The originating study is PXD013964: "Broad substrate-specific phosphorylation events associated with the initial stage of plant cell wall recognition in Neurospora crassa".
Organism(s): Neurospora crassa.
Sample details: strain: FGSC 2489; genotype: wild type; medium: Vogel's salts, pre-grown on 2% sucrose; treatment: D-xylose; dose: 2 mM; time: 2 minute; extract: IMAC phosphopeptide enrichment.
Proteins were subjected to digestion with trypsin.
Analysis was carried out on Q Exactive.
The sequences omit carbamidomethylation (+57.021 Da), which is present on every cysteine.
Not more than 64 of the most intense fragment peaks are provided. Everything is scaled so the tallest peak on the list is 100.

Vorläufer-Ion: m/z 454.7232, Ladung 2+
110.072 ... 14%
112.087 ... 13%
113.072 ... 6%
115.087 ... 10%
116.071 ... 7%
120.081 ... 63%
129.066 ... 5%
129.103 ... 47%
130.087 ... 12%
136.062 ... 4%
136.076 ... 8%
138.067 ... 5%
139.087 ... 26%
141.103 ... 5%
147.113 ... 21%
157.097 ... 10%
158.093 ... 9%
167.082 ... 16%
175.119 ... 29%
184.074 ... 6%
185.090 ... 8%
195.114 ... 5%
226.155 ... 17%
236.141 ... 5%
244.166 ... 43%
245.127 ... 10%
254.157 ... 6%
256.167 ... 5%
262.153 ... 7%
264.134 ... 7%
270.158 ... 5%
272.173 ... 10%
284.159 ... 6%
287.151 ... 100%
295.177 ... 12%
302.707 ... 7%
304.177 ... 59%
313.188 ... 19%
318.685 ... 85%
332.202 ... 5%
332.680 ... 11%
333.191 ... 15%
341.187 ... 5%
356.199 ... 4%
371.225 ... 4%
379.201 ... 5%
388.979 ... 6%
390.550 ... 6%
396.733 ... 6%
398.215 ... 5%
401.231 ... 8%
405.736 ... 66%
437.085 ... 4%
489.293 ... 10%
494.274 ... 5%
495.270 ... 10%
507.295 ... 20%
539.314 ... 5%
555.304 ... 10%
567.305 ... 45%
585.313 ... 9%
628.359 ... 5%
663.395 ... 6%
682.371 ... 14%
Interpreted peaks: 147.113 is y1 | 244.166 is y2 | 304.177 is b2 | 401.231 is b3 | 129.103 is y1-H2O | 130.087 is y1-NH3 | 226.155 is y2-H2O | 313.188 is y3-H3PO4 | 507.295 is y5-H3PO4 | 663.395 is y6-H3PO4 | 332.202 is y6-H3PO4++ | 287.151 is b2-NH3 | 567.305 is b5-H3PO4 | 284.159 is b5-H3PO4++ | 332.680 is b6-H3PO4++ | 405.736 is p-H3PO4++ | 195.114 is int. PP | 112.087 is Imm-R-NH3 | 120.081 is Imm-F
Plausible peptides:
  FRPPS(ph)PK (near certain)
Modifications: phosphorylation on S5 | Calculated monoisotopic mass: 907.4317 Da | Error: +0.2 ppm | Share of listed intensity explained: 55% | Source protein: DIL and Ankyrin domain-containing protein (NCU01817, Q1K534) | Protein positions: 518-524